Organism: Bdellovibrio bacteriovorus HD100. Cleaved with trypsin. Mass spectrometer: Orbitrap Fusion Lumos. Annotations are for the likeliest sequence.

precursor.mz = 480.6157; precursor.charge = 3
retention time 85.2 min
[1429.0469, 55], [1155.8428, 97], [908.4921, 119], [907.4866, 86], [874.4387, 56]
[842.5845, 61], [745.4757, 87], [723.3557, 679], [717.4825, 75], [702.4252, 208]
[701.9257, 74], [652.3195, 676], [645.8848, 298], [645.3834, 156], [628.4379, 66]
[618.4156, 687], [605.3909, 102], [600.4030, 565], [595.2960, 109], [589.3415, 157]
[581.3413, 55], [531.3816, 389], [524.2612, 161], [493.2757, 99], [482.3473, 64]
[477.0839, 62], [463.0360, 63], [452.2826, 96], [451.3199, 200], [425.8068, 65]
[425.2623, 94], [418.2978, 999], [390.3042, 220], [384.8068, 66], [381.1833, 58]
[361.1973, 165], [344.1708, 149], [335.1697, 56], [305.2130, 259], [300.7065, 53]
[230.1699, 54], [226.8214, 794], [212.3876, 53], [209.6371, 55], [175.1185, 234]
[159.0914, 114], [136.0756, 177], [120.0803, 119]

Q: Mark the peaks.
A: Imm-Y (136.0756), Imm-W (159.0914), y1 (175.1185), whole tag (305.2130), y2-NH3 (344.1708), y2 (361.1973), a1 (390.3042), b1 (418.2978), y3 (524.2612), b2 (531.3816), y4 (595.2960), b3-H2O (600.4030), b3 (618.4156), y5 (652.3195), b4 (717.4825), y6 (723.3557)

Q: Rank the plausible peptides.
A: (tmtpro)-LLSVAGAYWR, very high

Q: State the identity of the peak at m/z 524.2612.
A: What appears at m/z 524.2612 is y3, namely the last 3 residues (YWR), charge 1+.

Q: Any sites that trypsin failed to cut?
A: The peptide contains none.

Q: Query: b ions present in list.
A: b1, b2, b3 and b4.